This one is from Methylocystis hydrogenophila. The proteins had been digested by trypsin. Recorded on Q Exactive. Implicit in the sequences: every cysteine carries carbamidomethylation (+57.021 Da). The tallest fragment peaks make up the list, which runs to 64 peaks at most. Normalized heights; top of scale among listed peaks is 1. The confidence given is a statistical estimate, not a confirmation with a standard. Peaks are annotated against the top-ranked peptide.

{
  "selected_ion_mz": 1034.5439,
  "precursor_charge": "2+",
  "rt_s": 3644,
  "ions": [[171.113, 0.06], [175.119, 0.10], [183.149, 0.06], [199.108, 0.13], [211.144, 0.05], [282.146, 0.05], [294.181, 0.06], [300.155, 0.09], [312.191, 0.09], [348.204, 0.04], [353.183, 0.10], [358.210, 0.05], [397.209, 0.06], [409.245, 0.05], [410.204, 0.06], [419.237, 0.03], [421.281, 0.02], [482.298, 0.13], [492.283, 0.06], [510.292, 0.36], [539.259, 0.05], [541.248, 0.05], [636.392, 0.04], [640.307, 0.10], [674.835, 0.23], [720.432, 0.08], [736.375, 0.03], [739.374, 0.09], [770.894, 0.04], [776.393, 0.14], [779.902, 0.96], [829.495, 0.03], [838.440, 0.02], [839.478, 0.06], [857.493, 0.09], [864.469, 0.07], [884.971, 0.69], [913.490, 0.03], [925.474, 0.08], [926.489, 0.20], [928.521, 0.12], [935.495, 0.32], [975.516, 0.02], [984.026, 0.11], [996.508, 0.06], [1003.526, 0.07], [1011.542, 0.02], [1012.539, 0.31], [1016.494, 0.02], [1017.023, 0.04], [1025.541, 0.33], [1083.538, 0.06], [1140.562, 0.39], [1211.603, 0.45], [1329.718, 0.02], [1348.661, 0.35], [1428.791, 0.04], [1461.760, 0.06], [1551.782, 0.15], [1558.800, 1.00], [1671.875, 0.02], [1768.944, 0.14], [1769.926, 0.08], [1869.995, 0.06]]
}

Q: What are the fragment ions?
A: y1 +R 175.119, y5 539.259, y6 +T 640.307, y7 +V 739.374, y8 +V 838.440, y9 +S 925.474, y10 +A 996.508, y11 +S 1083.538, y12 +G 1140.562, y13 +A 1211.603, y14 +H 1348.661, y14(2+) 674.835, y15 +L 1461.760, y16 +P 1558.800, y16(2+) 779.902, y17 +I 1671.875, y18 +P 1768.944, y18(2+) 884.971, y19 +T 1869.995, y19(2+) 935.495, y20(2+) +P 984.026, b2 +TP 199.108, b3 +T 300.155, b4 +P 397.209, b5 +I 510.292, b7 +PL 720.432, b8 +H 857.493, b9 +A 928.521, b14 1329.718, b15 +V 1428.791, y16-18(2+) 770.894, y19-18(2+) 926.489, y20-17(2+) 975.516, b3-18 282.146, b5-18 492.283, b8-18 839.478, a2 171.113, a5 482.298, a8 829.495, parent-18(2+) 1025.541, int(PI-28) 183.149, int(PI) 211.144, int(TPI-18) 294.181, int(TPI) 312.191, int(PLH) 348.204, int(PTPI) 409.245, int(PLHA) 419.237, int(PIPL) 421.281

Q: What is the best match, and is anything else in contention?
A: TPTPIPLHAGSASVVTSGGYR
Conf.: very strong

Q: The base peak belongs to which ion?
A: The annotation at m/z 1558.800 is y16, which stands for the last 16 residues (PLHAGSASVVTSGGYR), charge 1+.